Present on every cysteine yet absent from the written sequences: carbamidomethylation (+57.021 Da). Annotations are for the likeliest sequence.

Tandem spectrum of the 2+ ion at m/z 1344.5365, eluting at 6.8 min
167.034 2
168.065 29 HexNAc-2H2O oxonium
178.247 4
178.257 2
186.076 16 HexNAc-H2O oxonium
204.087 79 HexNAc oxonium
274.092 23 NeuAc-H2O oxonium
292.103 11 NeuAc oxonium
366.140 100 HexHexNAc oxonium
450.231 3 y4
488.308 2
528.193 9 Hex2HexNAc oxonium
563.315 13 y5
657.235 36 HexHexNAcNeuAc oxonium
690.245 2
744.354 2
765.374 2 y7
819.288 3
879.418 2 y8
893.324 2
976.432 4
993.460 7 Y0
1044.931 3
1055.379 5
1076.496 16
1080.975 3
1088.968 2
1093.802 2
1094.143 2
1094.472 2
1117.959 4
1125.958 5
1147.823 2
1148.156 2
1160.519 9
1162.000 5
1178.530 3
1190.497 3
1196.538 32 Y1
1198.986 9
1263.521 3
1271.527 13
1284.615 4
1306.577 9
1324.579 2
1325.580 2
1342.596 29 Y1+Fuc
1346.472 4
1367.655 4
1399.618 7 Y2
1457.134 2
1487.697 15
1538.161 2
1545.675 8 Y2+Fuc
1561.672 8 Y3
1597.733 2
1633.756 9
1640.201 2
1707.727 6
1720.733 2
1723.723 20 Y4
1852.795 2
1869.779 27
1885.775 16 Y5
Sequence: N[Glycan:HexNAc3Hex4Fuc1NeuAc1]NSDISSTR, very likely, 90%
Cleavages seen: 4 of 8
Neutral mass: 2687.058 Da

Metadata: The sample was sourced from Homo sapiens. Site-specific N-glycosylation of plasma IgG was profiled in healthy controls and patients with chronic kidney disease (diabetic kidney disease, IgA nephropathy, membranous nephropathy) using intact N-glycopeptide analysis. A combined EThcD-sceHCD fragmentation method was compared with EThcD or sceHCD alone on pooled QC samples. Experimental condition: run type: pooled QC. Protein digestion was performed with trypsin. Setup: Orbitrap Fusion Lumos, HCD.